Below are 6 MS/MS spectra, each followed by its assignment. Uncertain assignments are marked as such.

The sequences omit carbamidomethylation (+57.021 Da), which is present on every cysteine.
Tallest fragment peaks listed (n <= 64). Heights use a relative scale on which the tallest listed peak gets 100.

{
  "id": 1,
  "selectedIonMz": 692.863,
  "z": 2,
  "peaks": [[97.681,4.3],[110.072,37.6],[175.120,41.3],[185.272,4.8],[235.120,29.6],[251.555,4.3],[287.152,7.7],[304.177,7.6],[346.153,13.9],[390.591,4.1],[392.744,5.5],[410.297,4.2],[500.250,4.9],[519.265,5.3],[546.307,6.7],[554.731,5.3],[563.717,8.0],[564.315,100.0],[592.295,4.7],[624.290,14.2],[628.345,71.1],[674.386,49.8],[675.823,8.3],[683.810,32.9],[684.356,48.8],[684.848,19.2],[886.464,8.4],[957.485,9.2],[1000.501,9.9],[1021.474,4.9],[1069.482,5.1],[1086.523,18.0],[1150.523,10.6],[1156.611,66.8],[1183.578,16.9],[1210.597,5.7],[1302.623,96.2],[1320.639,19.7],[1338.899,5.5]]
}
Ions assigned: -
Best match: unassigned

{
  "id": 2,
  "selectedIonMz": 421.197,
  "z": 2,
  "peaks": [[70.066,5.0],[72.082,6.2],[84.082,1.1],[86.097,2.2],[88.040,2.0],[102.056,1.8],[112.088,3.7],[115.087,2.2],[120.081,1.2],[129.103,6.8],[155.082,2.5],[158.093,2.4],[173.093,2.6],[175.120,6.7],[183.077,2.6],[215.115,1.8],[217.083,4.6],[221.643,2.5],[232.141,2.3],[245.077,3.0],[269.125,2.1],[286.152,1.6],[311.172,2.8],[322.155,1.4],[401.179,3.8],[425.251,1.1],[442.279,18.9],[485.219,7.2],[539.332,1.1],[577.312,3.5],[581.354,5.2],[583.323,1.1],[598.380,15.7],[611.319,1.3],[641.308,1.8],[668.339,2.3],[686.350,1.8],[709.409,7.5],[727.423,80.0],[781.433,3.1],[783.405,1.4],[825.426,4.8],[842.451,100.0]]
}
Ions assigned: y1 175.120; y2 322.155; y3 485.219; y5 641.308; y1-NH3 158.093; y5-CH4SO 577.312; b2-H2O 183.077; a1 102.056; a2 173.093; imm(V) 72.082; imm(R-NH3) 112.088
Best match: EAGVYM[Oxidation]R 0.75

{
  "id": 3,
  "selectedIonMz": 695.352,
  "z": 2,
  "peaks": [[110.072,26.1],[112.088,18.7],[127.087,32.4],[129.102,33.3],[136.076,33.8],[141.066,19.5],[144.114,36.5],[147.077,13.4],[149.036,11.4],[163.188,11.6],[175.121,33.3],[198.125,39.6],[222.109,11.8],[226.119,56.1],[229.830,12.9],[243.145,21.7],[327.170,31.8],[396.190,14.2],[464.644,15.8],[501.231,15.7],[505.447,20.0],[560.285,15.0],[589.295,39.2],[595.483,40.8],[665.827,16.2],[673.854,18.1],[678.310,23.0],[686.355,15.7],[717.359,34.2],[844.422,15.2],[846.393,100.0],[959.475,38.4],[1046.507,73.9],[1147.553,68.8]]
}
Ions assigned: -
Best match: unidentified

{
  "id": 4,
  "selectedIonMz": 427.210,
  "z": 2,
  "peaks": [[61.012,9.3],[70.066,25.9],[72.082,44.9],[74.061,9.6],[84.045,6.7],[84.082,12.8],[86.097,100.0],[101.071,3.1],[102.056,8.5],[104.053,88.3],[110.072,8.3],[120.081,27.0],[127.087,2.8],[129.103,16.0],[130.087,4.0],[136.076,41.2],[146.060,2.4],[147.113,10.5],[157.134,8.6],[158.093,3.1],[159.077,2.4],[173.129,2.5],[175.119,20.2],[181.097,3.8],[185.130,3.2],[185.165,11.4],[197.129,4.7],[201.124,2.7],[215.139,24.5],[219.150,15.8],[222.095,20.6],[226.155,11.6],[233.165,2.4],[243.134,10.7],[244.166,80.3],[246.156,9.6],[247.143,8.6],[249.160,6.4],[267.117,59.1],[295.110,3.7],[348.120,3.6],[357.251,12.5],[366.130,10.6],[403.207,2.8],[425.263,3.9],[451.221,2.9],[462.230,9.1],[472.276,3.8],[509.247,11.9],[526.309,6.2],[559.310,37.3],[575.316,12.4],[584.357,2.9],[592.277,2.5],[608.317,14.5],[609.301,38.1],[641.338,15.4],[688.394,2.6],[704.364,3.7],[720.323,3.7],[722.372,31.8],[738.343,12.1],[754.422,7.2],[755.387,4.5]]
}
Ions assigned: y1 147.113; y2 244.166; y3 357.251; y4 472.276; y5 559.310; y6 722.372; b2 295.110; y1-H2O 129.103; y1-NH3 130.087; y2-H2O 226.155; y6-H2O 704.364; a2 267.117; internal YSD-H2O 348.120; internal YSD 366.130; imm(P) 70.066; imm(K-NH3) 84.082; imm(L/I) 86.097; imm(M) 104.053; imm(Y) 136.076
Best match: MYSDLPK 0.95
Formula: C38H60N8O12S
Monoisotopic mass: 852.4051 Da
Backbone bonds with an ion: 6 of 6

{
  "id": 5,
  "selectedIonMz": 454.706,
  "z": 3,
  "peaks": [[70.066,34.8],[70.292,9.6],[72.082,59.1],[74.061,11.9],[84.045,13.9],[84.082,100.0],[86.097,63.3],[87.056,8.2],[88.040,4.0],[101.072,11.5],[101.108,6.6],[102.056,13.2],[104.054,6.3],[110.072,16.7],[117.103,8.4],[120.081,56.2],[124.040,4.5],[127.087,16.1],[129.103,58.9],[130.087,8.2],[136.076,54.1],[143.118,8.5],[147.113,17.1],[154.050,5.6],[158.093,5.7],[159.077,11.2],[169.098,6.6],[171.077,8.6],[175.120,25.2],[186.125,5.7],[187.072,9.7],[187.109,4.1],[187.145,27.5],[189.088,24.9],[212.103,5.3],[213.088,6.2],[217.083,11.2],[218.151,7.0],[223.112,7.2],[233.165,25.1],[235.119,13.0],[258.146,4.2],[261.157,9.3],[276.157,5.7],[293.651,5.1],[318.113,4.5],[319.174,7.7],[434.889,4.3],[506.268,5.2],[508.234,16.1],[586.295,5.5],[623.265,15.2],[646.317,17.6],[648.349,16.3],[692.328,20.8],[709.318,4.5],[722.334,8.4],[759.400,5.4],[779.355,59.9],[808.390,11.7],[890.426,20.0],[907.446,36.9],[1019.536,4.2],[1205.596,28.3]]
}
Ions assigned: -
Best match: no reliable match

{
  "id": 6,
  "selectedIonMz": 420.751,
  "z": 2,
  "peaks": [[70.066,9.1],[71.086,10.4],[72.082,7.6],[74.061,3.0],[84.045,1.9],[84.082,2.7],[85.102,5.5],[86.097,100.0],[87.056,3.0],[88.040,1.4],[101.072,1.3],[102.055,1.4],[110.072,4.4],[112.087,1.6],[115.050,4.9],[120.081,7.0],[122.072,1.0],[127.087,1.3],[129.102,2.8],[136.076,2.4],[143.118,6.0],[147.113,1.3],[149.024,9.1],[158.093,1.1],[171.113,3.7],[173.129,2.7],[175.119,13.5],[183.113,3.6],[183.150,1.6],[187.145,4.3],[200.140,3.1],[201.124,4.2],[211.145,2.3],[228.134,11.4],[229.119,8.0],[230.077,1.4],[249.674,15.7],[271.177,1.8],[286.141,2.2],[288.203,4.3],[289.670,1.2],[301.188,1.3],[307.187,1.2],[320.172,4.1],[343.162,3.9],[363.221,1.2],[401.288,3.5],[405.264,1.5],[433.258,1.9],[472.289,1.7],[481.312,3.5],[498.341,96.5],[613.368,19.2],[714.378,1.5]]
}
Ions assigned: y1 175.119; y2 288.203; y3 401.288; y4 498.341; y4^2 249.674; y5 613.368; y5^2 307.187; b2 115.050; b3 228.134; b4 343.162; y1-NH3 158.093; y2-NH3 271.177; y4-NH3 481.312; a2 87.056; a3 200.140; internal GL-CO 143.118; internal GL 171.113; internal PL-CO 183.150; internal LD-CO 201.124; internal PL 211.145; internal LD 229.119; internal GLD 286.141; imm(P) 70.066; imm(L/I) 86.097; imm(D) 88.040; imm(R-NH3) 112.087
Best match: GGLDPLLR 0.95
Formula: C37H65N11O11
Monoisotopic mass: 839.4865 Da
Backbone bonds with an ion: 6 of 7
Protein match: Glutaredoxin (DA103_00785, A0A2T4Y6H3)

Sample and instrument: In terms of species, the sample is from Enterobacter cloacae. Proteolytic enzyme: trypsin. MS/MS acquired on Q Exactive Plus. Processing: isotope clusters collapsed and converted to charge 1; other peaks left as measured.